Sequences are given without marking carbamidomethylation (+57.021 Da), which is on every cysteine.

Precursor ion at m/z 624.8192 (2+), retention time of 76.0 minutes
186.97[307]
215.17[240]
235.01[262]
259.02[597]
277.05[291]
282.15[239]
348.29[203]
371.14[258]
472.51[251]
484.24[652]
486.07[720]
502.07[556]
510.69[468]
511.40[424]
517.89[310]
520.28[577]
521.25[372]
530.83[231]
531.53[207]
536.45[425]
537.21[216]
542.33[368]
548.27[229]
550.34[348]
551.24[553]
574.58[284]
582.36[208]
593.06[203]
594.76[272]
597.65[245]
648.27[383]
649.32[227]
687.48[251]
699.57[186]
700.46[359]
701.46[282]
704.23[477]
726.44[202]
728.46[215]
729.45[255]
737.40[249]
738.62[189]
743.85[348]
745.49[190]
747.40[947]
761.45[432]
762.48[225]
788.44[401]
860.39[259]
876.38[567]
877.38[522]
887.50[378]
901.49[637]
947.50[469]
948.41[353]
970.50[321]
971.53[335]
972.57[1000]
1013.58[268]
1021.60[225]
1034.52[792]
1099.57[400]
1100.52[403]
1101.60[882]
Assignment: DVSSIKASLAEE (very strong, 99%)
Chemical formula: C52H89N13O22
Theoretical neutral mass: 1247.6245 Da
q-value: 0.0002
Organism: Schizosaccharomyces pombe
Neutral mass: 1247.624 Da
Order not fixed by the main ion series: D1-V2, K6-A7
Peak identities: 186.97 a2; 215.17 b2; 277.05 y2; 348.29 y3; 371.14 b4-H2O; 484.24 b5-H2O; 517.89 y10^2; 548.27 y5; 729.45 y7-H2O; 747.40 y7; 788.44 b8; 860.39 y8; 901.49 b9; 947.50 y9; 948.41 y9+i; 972.57 b10; 1034.52 y10; 1101.60 b11

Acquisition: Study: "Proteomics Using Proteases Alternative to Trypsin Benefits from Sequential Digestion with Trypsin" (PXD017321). Sample organism: Schizosaccharomyces pombe OY26. Fragmentation by CID; spectra measured on LTQ Orbitrap Elite. MS2 resolution: low (0.5 m/z tolerance).